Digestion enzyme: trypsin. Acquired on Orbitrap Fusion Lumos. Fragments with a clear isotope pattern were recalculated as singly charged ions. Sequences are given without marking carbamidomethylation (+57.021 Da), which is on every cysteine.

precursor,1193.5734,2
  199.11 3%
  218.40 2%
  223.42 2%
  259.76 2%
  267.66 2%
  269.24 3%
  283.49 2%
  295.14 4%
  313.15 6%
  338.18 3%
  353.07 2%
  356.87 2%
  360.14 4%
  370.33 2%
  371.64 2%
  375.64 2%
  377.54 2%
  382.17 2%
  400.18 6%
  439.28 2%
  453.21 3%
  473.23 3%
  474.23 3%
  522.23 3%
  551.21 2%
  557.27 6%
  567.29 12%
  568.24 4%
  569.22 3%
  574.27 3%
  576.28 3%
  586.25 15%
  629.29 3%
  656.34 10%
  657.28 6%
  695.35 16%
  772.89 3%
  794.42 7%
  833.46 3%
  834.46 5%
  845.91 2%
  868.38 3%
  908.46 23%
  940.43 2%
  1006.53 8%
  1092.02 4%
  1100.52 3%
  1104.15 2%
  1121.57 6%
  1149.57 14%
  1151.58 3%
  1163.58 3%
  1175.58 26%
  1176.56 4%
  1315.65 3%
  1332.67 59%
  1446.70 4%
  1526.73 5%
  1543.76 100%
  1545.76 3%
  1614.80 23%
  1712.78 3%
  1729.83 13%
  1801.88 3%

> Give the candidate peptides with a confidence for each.
#1 SVPTNSADAPNPNNVNVQTQYR	firm

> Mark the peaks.
338.18: y2 | 567.29: y4 | 695.35: y5 | 794.42: y6 | 908.46: y7 | 1121.57: y9 | 1332.67: y11 | 1446.70: y12 | 1543.76: y13 | 1614.80: y14 | 1729.83: y15 | 1100.52: y20²⁺ | 1315.65: y11-NH3 | 1526.73: y13-NH3 | 199.11: internal PT | 295.14: internal PTN-H2O | 313.15: internal PTN | 400.18: internal PTNS | 586.25: internal PTNSAD

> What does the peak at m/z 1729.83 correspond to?
Peak at m/z 1729.83, assigned y15: the last 15 residues (DAPNPNNVNVQTQYR), charge 1+.

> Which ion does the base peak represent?
For m/z 1543.76, the assignment is y13: the last 13 residues (PNPNNVNVQTQYR), charge 1+.

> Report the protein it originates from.
DNA-directed RNA polymerase III subunit RPC2 (RET1, P22276), residues 846 to 867.